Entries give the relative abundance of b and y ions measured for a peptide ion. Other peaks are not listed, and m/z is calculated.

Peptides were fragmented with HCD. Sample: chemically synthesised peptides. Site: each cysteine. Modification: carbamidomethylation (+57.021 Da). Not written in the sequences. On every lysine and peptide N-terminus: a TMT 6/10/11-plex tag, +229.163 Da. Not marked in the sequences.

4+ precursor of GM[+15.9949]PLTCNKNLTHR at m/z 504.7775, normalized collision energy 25
175.119 3 y1
287.192 2 b1
312.178 1 y2
413.226 5 y3
424.566 4 y8^3+
434.227 42 b2
458.249 5 y9^3+
526.310 2 y4
528.294 3 y11^3+
556.330 11 y7^2+
636.346 31 y8^2+
640.353 6 y5
644.364 5 b4
686.870 100 y9^2+
688.875 1 b8^2+
743.411 2 y10^2+
745.412 2 b5
745.897 1 b9^2+
791.938 2 y11^2+

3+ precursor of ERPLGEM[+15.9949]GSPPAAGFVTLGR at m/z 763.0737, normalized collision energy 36
175.119 16 y1
232.140 3 y2
258.161 3 b2^2+
345.224 3 y3
359.213 3 b1
391.740 2 b5^2+
446.272 9 y4
456.261 14 b6^2+
494.782 22 y10^2+
515.314 5 b2
529.779 5 b7^2+
543.309 100 y11^2+
545.341 7 y5
558.289 9 b8^2+
601.805 29 b9^2+
650.332 3 b10^2+
692.409 7 y6
734.377 9 b12^2+
749.430 29 y7
769.895 7 b13^2+
798.406 17 b14^2+
820.468 31 y8
871.940 7 b15^2+
891.505 28 y9
911.515 9 b6
921.474 3 b16^2+
988.557 95 y10
1057.051 3 b19^2+
1058.550 3 b7
1085.610 67 y11
1115.572 2 b8
1172.642 5 y12
1202.604 16 b9
1229.664 12 y13

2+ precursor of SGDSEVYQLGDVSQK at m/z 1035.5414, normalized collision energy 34
317.202 15 b1
374.224 5 b2
376.276 44 y1
489.251 100 b3
504.334 23 y2
576.283 11 b4
591.366 50 y3
690.435 67 y4
705.325 55 b5
804.394 53 b6
862.483 52 y6
967.457 31 b7
975.567 33 y7
1095.516 37 b8
1103.626 17 y8
1208.600 20 b9
1265.621 6 b10
1266.689 27 y9
1365.758 10 y10
1380.648 31 b11
1479.716 7 b12
1494.800 2 y11
1566.749 3 b13
1581.832 14 y12
1694.807 2 b14
1753.881 2 y14

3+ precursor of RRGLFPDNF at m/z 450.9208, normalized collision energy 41
166.086 54 y1
271.690 9 b2^2+
300.201 22 b3^2+
356.743 49 b4^2+
386.271 11 b1
430.277 67 b5^2+
478.803 37 b6^2+
536.317 100 b7^2+
593.338 9 b8^2+
599.394 5 b3
712.478 9 b4

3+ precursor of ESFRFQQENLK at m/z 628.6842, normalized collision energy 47
302.205 3 y3^2+
359.213 64 b1
375.211 14 b4^2+
376.276 100 y1
446.245 77 b2
489.360 34 y2
576.804 8 b7^2+
593.313 38 b3
603.403 21 y3
641.325 9 b8^2+
698.346 14 b9^2+
749.414 6 b4
860.504 8 y5
896.483 8 b5
1024.541 7 b6

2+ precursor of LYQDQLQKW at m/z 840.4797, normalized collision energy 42
343.254 74 b1
506.318 42 b2
562.355 37 y2
634.376 25 b3
690.414 22 y3
738.435 2 b8^2+
749.403 100 b4
803.498 12 y4
877.462 53 b5
931.556 12 y5
990.546 21 b6
1046.583 7 y6
1118.604 14 b7
1174.642 4 y7
1337.705 8 y8

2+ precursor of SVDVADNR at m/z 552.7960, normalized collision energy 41
175.119 32 y1
289.162 100 y2
317.202 16 b1
404.189 3 y3
416.271 6 b2
475.226 2 y4
531.298 60 b3
574.294 22 y5
630.366 18 b4
689.321 5 y6
701.403 9 b5
788.390 3 y7
816.430 30 b6
930.473 5 b7

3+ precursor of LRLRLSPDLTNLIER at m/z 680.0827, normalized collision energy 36
175.119 87 y1
343.254 7 b1
384.774 7 b4^2+
590.872 100 b8^2+
644.373 7 y5
745.420 7 y6
754.959 33 b11^2+
811.501 20 b12^2+
858.504 53 y7
868.043 7 b13^2+
932.565 20 b14^2+
1070.584 7 y9

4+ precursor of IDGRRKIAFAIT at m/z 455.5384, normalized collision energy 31
120.066 24 y1
233.150 2 y2
336.206 1 b4^2+
343.254 2 b1
433.287 1 b7^3+
454.624 100 y10^3+
456.966 2 b8^3+
458.281 67 b2
505.989 12 b9^3+
529.668 97 b10^3+
567.363 37 b11^3+
758.480 2 b9^2+
793.998 8 b10^2+

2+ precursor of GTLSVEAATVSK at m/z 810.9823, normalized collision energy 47
287.192 56 b1
376.276 30 y1
388.239 100 b2
463.308 37 y2
501.323 53 b3
562.376 11 y3
588.355 85 b4
663.424 8 y4
687.424 25 b5
734.461 4 y5
805.498 4 y6
816.466 41 b6
887.504 18 b7
934.541 2 y7
958.541 8 b8
1059.588 2 b9